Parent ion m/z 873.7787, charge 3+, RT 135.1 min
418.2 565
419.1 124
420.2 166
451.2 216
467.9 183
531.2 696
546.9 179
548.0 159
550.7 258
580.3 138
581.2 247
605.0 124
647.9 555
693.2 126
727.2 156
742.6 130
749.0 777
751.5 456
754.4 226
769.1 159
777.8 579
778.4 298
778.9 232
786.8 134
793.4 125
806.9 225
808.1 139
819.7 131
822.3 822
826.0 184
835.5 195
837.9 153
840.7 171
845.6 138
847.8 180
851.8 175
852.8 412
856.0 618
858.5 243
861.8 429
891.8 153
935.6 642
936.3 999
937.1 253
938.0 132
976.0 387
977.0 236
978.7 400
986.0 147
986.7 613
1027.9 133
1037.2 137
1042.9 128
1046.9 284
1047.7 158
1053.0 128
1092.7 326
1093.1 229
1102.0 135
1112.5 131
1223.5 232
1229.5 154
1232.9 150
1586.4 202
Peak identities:
ion	m/z
y3	418.2
y3 iso1	419.1
b1	467.9
y4	546.9
y10-H2O²⁺ or b7²⁺	550.7
y5	647.9
b4-H2O	693.2
y6	749.0
b11²⁺	751.5
b12-H2O²⁺	777.8
b12²⁺	786.8
b13²⁺	822.3
b15²⁺	936.3
y8	976.0
y8 iso1	977.0
b16²⁺	986.7
b17-H2O²⁺	1027.9
b17²⁺	1037.2
Call: [TMTpro]-YVGSYLLQDGTAAQVTTENER
Est. probability: 0.90
Theoretical neutral mass: 2618.3149 Da
Share of listed intensity explained: 41%
Cleavages seen: 8 of 20
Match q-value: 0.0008
Observed mass: 2618.314 Da
Residues the ladder does not order: V2-T11, Q14-V15, N19-R21

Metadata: The sample originates from Bacillus phage SPO1. Experimental condition: material: phage-infected cell lysate; extract: soluble protein after heat treatment (PISA); multiplexed conditions: buffer control, 3′3′-cGAMP 200 µM, 3′3′-cGG 200 µM; heat gradient 48–58 °C. Digestion of the proteins employed trypsin. Fragmentation: CID; instrument: Orbitrap Eclipse. Fragment masses are of low resolution, good to about 0.5 m/z.